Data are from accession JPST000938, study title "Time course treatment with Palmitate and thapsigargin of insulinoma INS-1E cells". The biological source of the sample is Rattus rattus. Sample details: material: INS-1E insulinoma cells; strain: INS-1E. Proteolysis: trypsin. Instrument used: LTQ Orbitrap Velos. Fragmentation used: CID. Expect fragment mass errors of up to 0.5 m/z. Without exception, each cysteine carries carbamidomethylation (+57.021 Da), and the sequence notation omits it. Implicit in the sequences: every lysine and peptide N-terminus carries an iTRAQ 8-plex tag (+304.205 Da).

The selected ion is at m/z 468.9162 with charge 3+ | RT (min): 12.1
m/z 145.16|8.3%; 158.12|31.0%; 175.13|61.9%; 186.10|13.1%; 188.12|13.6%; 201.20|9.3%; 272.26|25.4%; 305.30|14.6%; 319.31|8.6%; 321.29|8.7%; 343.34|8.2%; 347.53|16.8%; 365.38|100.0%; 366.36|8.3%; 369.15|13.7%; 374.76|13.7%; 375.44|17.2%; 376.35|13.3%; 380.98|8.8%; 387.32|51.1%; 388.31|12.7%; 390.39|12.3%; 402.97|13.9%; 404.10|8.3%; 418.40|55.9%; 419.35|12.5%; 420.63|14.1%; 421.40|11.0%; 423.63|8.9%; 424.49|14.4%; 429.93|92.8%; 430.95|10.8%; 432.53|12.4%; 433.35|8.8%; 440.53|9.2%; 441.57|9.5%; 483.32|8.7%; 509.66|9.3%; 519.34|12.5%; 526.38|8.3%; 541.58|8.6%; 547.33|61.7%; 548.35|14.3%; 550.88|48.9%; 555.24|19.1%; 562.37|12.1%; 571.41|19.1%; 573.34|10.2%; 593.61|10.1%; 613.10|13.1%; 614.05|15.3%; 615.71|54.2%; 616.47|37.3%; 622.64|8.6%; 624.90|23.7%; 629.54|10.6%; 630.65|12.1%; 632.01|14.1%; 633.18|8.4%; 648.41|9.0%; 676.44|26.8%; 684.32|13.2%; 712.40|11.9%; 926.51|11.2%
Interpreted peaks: 175.13 is y1, 387.32 is y3, 365.38 is y6++, 429.93 is y7++, 418.40 is b1, 547.33 is b2, 676.44 is b3, 615.71 is b8++, 158.12 is y1-NH3, 390.39 is a1, 519.34 is a2, 648.41 is a3, 272.26 is y4++ or y2-H2O, 388.31 is y3 isotope, 419.35 is b1 isotope, 548.35 is b2 isotope
Candidate: IEEGERPDR
Probability correct: 99%
Modifications: only the fixed ones; Elemental formula: C51[13C]7H97N18[15N]O21; Precursor error: -3.1 ppm; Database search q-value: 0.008; Source protein: RNA helicase (Mov10, A6K3P8); Position in protein: 272-280; Observed mass: 1403.727 Da; Stretches of unproven order: G4-R6, P7-D8